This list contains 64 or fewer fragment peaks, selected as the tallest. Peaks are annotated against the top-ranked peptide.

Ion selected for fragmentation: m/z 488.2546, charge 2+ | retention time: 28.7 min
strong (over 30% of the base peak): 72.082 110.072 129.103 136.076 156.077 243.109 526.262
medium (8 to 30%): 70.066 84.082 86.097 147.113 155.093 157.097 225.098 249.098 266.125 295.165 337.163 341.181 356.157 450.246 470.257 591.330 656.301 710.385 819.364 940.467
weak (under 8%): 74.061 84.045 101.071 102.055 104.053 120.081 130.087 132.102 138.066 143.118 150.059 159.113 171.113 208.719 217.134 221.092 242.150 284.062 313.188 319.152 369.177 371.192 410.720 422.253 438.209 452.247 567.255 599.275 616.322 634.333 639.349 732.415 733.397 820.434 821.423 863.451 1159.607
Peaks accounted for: 156.077 -> y1; 243.109 -> y2; 526.262 -> y5; 639.349 -> y6; 710.385 -> y7; 266.125 -> b2; 337.163 -> b3; 450.246 -> b4; 634.333 -> b6; 733.397 -> b7; 820.434 -> b8; 410.720 -> b8++; 138.066 -> y1-H2O; 225.098 -> y2-H2O; 821.423 -> y8-NH3; 249.098 -> b2-NH3; 319.152 -> b3-H2O; 616.322 -> b6-H2O; 422.253 -> a4; 313.188 -> internal-QAL; 371.192 -> internal-PSVS; 70.066 -> Imm-P; 72.082 -> Imm-V; 84.045 -> Imm-Q-NH3; 86.097 -> Imm-L/I; 101.071 -> Imm-Q; 110.072 -> Imm-H
Peptide matches:
  HQALPSVSH | very high, 99%
Molecular formula: C42H66N14O13; Calculated mass: 974.4934 Da; Mass error: +1.3 ppm; Share of listed intensity explained: 55%; Cleavages seen: 6 of 8; Species: Homo sapiens; Neutral mass: 974.495 Da

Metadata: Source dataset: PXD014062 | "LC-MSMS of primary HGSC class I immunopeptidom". The origin of the sample is Homo sapiens. The sample: material: ovarian tumor tissue; clinical group: high-grade serous ovarian carcinoma; extract: MHC class I immunoprecipitated peptides (W6/32). Protease digestion: not performed. MS instrument: Q Exactive HF.